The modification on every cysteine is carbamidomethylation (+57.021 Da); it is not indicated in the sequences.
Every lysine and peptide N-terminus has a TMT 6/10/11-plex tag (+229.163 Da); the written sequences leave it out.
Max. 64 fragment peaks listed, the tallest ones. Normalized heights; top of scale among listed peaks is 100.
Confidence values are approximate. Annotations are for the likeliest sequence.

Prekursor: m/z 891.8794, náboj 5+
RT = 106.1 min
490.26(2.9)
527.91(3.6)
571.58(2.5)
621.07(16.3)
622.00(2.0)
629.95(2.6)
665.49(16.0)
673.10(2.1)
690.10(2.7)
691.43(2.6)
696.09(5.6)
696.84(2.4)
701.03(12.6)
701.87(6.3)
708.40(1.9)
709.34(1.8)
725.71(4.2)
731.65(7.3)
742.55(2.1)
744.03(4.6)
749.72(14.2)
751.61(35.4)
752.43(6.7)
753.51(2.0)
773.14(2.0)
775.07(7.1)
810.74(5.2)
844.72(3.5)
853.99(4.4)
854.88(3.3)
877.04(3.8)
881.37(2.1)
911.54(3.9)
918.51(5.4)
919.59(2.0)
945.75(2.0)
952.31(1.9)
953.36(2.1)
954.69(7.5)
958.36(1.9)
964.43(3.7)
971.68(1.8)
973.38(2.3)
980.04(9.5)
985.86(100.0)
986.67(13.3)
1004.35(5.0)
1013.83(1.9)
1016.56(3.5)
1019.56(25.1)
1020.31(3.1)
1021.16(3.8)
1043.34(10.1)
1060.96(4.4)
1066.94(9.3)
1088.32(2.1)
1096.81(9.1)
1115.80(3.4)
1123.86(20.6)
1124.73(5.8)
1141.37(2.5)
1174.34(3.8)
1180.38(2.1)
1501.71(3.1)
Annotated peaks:
y_4 708.40
y_6 918.51
y_8(2+) 696.09
y_10(2+) 775.07
y_14(2+) 954.69
y_18(2+) 1123.86
y_26(3+) 985.86
y_27(3+) 1019.56
y_28(3+) 1043.34
y_29(3+) 1066.94
b_11(2+) 665.49
b_12(2+) 701.03
b_13 1501.71
b_13(2+) 751.61
y_4-17 691.43
b_21-18(2+) 1096.81
y_3 or b_10-18(2+) 621.07
y_6 isotope 919.59
Peptide: IFPPETSASVAATPPPSTASAPAAVNSSASADKPLSNMK
Estimated probability: 0.90
Chemical formula: C187[13C]12H323N46[15N]3O63S; Calculated mass: 4454.3612 Da; Precursor mass error: -0.1 ppm; Explained intensity: 62%; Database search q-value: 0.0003; Taxon: Homo sapiens; Observed mass: 4454.361 Da

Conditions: In terms of species, the sample is from Homo sapiens. Recorded for this sample: fraction: 18. The protein sample was treated with trypsin for digestion. Acquired on Orbitrap Fusion Lumos with CID. The fragment scans are low resolution (about ±0.5 m/z).